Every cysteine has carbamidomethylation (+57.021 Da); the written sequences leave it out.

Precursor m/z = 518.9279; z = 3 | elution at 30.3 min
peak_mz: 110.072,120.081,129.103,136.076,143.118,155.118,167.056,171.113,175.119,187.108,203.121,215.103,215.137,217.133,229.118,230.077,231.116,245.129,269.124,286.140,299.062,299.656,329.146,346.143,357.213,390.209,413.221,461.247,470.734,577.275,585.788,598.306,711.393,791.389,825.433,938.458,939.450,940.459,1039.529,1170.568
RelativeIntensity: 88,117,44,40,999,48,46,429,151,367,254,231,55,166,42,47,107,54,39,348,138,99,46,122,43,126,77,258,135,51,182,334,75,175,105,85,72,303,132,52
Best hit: GLDVMVDNLHASQR (prob. 0.99)
Formula: C64H107N21O22S
Monoisotopic mass: 1553.7620 Da
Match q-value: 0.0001
Labelled peaks:
143.118  a2
171.113  b2
187.108  internal DV-CO
286.140  b3
598.306  y5
940.459  y8
461.247  y4
203.121  internal VM-CO
215.103  internal DV
585.788  y10(2+)
175.119  y1
470.734  y8(2+)
1039.529  y9
390.209  y3
346.143  internal DVM
231.116  internal VM
825.433  y7
299.656  y5(2+)
110.072  immonium H
413.221  y7(2+)
711.393  y6
1170.568  y10
577.275  y10-NH3(2+)
230.077  internal DN
329.146  internal VDN
229.118  internal LD

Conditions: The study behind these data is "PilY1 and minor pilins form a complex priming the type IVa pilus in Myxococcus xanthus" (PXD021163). The sample was taken from Myxococcus xanthus DK 1622. Sample details: strain: DK1622 derivative. The peptides result from digestion with trypsin. The data come from Q Exactive.